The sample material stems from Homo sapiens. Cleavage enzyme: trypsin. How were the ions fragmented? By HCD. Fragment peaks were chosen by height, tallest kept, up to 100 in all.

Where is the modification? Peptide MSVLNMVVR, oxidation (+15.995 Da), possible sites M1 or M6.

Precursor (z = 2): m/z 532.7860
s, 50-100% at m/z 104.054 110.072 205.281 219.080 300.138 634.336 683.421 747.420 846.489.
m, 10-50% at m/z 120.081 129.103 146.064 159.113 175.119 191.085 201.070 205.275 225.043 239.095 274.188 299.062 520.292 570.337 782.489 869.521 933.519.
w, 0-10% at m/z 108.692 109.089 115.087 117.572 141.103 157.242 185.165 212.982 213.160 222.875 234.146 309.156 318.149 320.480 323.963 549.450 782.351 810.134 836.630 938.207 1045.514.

It is M6, and not M1, that fits y5+ at 634.336, y6+ at 747.420 and y7+ at 846.489. Site: M6. Peptide: MSVLNM[Oxidation]VVR.

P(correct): 99%
Peak assignments: y6+ 747.420 | y5+ 634.336 | b3-H2O+ 300.138 | Imm-M 104.054 | y6-CH4SO+ 683.421 | y7+ 846.489 | b2+ 219.080 | a2+ 191.085 | y5-CH4SO+ 570.337 | y8+ 933.519 | b2-H2O+ 201.070 | y8-CH4SO+ 869.521 | y1+ 175.119 | y7-CH4SO+ 782.489 | y4+ 520.292 | y2+ 274.188 | VL-CO internal 185.165 | VL internal 213.160 | b3+ 318.149 | y5-NH3++ 309.156